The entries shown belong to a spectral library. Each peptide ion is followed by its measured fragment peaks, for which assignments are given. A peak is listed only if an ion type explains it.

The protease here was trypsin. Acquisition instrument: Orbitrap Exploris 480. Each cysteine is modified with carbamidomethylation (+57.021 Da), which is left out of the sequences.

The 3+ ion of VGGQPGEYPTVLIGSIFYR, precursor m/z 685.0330
Ion at 120.081, int. 48 immonium F | Ion at 129.102, int. 19 a2 | Ion at 136.076, int. 74 immonium Y | Ion at 155.081, int. 15 PG internal |
Ion at 171.113, int. 25 IG internal | Ion at 173.128, int. 14 TV-CO internal | Ion at 175.119, int. 56 y1 | Ion at 181.097, int. 29 PT-H2O internal |
Ion at 185.165, int. 18 VL-CO internal | Ion at 186.087, int. 17 GQ internal | Ion at 199.108, int. 16 PT internal | Ion at 199.180, int. 48 LI-CO internal |
Ion at 201.123, int. 23 TV internal | Ion at 213.160, int. 20 VL internal | Ion at 227.175, int. 19 LI internal | Ion at 240.134, int. 20 IGS-H2O internal |
Ion at 243.109, int. 26 GGQ internal | Ion at 258.145, int. 20 IGS internal | Ion at 284.125, int. 49 PGE internal | Ion at 321.155, int. 26 y2-NH3 |
Ion at 338.182, int. 32 y2 | Ion at 342.177, int. 87 b4 | Ion at 411.259, int. 20 PTVL internal | Ion at 447.187, int. 78 PGEY internal |
Ion at 468.223, int. 30 y3-NH3 | Ion at 485.252, int. 86 y3 | Ion at 598.334, int. 49 y4 | Ion at 608.268, int. 18 b7-NH3 |
Ion at 625.293, int. 80 b7 | Ion at 645.287, int. 27 PGEYPT internal | Ion at 724.376, int. 48 y6-H2O | Ion at 742.387, int. 1000 y6 |
Ion at 760.365, int. 15 a8 | Ion at 771.326, int. 15 b8-NH3 | Ion at 788.357, int. 226 b8 | Ion at 837.460, int. 40 y7-H2O |
Ion at 855.471, int. 477 y7 | Ion at 968.445, int. 187 b10-H2O | Ion at 968.559, int. 267 y8 | Ion at 986.457, int. 144 b10 |
Ion at 1085.525, int. 206 b11 | Ion at 1168.670, int. 32 y10 | Ion at 1198.608, int. 82 b12 | Ion at 1247.717, int. 33 y11-H2O |
Ion at 1265.725, int. 82 y11
Estimated probability: 99%

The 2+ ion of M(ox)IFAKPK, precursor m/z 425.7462
Ion at 120.081, int. 162 immonium F | Ion at 129.102, int. 1000 y1-H2O | Ion at 130.086, int. 87 y1-NH3 | Ion at 147.113, int. 131 y1 |
Ion at 226.155, int. 133 y2-H2O | Ion at 233.132, int. 538 a2 | Ion at 244.166, int. 378 y2 | Ion at 261.127, int. 67 b2 |
Ion at 372.262, int. 61 y3 | Ion at 443.298, int. 141 y4 | Ion at 590.366, int. 626 y5 | Ion at 703.451, int. 90 y6
Estimated probability: 99%